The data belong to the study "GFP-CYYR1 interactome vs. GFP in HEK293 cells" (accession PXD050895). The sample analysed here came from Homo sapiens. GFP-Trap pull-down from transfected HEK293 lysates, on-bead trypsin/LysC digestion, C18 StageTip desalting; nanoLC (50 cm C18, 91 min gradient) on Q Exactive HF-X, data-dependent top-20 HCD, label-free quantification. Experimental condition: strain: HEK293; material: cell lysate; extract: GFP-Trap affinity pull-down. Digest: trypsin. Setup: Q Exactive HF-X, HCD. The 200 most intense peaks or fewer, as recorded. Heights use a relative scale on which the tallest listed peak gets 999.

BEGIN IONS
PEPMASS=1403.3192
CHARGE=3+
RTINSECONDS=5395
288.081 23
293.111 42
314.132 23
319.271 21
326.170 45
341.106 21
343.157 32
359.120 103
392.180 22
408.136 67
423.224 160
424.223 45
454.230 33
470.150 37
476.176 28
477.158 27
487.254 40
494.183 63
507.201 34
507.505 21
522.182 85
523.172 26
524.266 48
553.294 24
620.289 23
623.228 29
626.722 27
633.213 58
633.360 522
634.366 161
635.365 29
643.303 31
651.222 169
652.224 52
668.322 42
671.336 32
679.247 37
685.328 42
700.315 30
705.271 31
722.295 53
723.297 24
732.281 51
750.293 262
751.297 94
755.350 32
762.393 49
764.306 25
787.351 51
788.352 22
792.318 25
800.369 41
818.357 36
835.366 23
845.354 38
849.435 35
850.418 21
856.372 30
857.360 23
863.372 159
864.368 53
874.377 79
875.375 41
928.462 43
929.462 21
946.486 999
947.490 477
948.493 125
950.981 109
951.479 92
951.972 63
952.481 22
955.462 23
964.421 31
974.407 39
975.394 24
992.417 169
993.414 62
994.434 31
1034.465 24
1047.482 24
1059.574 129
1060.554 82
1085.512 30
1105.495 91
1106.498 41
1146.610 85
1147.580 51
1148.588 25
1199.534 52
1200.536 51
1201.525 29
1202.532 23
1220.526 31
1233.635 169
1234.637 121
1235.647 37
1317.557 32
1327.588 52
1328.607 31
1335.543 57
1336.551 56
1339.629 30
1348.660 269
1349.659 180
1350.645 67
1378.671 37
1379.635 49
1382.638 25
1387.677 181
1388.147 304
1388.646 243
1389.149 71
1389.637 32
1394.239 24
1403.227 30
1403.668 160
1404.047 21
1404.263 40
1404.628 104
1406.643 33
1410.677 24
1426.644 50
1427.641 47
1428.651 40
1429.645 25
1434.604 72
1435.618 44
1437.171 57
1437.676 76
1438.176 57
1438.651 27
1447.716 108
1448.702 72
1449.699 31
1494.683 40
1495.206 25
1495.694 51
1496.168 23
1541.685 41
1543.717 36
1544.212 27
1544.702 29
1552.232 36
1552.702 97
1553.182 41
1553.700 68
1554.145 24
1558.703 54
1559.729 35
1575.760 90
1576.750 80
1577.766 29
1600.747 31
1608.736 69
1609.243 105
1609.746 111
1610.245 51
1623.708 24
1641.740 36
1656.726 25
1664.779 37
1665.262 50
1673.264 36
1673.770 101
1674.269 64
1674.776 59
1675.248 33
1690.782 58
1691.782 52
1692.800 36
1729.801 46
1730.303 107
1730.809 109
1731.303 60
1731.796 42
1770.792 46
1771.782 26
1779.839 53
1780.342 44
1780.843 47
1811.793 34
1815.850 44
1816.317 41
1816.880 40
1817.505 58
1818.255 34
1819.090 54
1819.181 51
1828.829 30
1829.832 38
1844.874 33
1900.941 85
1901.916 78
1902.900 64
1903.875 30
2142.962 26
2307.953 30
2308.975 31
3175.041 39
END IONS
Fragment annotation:
423.22,y3 +FEK
633.36,y5 +PI
762.39,y6 +E
849.44,y7 +S
946.49,y8 +P
1059.57,y9 +L
1146.61,y10 +S
1233.64,y11 +S
1348.66,y12 +D
1447.72,y13 +V
1575.76,y14 +Q
1690.78,y15 +D
1900.94,y17 +PL
950.98,y17^2
1387.68,y26^2
1552.23,y29^2 +DDV
1673.26,y31^2 +EL
1729.80,y32^2 +L
1379.64,y38^3
359.12,b4
522.18,b5 +Y
651.22,b6 +E
750.29,b7 +V
863.37,b8 +L
992.42,b9 +E
1105.50,b10 +L
1220.53,b11 +D
1335.54,b12 +D
1434.60,b13 +V
928.46,y8-H2O
1673.77,y15-NH3
1378.67,y26-H2O^2
1543.72,y29-NH3^2
1664.78,y31-NH3^2
341.11,b4-H2O
633.21,b6-H2O
732.28,b7-H2O
845.35,b8-H2O
974.41,b9-H2O
1317.56,b12-H2O
1641.74,b15-H2O
1770.79,b16-H2O
494.18,a5
623.23,a6
722.30,a7
964.42,a9
288.08,internal-GDD
293.11,internal-YE
314.13,internal-PSE
326.17,internal-PLD
392.18,internal-YEV
408.14,internal-DYE
454.23,internal-PLDQ
487.25,internal-EPIF
553.29,internal-PLDQV
643.30,internal-PKENSS
668.32,internal-PLDQVD
671.34,internal-PSEPIF
424.22,y3+i
634.37,y5+i
635.37,y5+2i
652.22,b6+i
723.30,a7+i
751.30,b7+i
929.46,y8-H2O+i
947.49,y8+i
948.49,y8+2i
951.48,y17^2+i
993.41,b9+i
1106.50,b10+i
1234.64,y11+i
1235.65,y11+2i
1336.55,b12+i
1349.66,y12+i
1435.62,b13+i
1544.21,y29-NH3^2+i
1544.70,y29-NH3^2+2i
1576.75,y14+i
1577.77,y14+2i
1674.78,y15-NH3+i
1691.78,y15+i
1730.30,y32^2+i
1730.81,y32^2+2i
1731.30,y32^2+3i
1771.78,b16-H2O+i
First choice: AGDDYEVLELDDVPKENSSGSSPLDQVDSSLPSEPIFEK
Conf.: almost certain
Other possibilities: none found
Mods: none | Mass error: -3.2 ppm | Backbone bonds with an ion: 24 of 38 | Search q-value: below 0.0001 | Protein match: E3 ubiquitin-protein ligase Praja-2 (PJA2, O43164) | Protein positions: 59-97 | Organism: Homo sapiens | Neutral mass: 4206.936 Da